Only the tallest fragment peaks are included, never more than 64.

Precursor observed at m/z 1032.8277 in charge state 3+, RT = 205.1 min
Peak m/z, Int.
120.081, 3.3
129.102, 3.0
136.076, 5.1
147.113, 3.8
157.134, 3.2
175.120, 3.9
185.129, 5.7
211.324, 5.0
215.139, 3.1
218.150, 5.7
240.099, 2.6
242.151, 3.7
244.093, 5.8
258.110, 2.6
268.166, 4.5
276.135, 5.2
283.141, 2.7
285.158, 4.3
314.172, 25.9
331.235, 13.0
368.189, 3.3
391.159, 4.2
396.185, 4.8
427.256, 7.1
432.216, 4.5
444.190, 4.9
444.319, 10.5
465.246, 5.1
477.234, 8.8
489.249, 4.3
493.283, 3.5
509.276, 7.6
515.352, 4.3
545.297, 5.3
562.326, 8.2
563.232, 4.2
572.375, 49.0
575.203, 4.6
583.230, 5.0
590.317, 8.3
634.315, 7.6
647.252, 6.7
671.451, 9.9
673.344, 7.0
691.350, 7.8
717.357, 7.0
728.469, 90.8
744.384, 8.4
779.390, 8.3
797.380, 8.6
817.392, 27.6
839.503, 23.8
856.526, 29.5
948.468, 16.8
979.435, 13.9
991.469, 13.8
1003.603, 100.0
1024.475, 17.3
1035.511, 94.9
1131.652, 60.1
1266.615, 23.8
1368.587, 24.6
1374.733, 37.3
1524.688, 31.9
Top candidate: LAELYTEQSM(+15.99)M(+15.99)TYENEQFQGVGAILAK - firm
Mods: oxidation on M10 and oxidation on M11 | Calculated monoisotopic mass: 3095.4468 Da | Precursor error: +4.7 ppm | Share of listed intensity explained: 69% | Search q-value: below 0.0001 | From protein: Nuclear transport factor 2 (BN1205_022200, B9PGA4) | Location: 30-56 | Observed mass: 3095.461 Da | Order not shown by the fragments: L1-A2, T6-Q8, M10-E14, N15-E16
Matched peaks: 120.081 imm F; 129.102 y1-H2O; 136.076 imm Y; 147.113 y1; 157.134 a2; 185.129 b2; 218.150 y2; 240.099 internal EQ-H2O; 242.151 internal GAI; 244.093 internal EN; 258.110 internal EQ; 276.135 internal QF; 285.158 internal QGV; 314.172 b3; 331.235 y3; 427.256 b4; 444.319 y4; 477.234 internal AELY; 515.352 y5; 562.326 a5; 572.375 y6; 590.317 b5; 671.451 y7; 728.469 y8; 839.503 y9-NH3; 856.526 y9; 948.468 b8; 1003.603 y10; 1035.511 b9; 1131.652 y11; 1374.733 y13

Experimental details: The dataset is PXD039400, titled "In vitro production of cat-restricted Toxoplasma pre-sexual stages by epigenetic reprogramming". Species listed for the study: Homo sapiens and Toxoplasma gondii RH. The sample: strain: RH AP2XII-1 mAID / AP2XI-2 mAID; material: infected human foreskin fibroblast cells; genotype: AP2XII-1 and AP2XI-2 conditional double knockdown (auxin-inducible degron); treatment: indole-3-acetic acid (AP2 depletion); time: 48 h; medium: DMEM with 10% fetal bovine serum. Proteins were digested with trypsin. Tandem mass spectra were obtained on Q Exactive HF.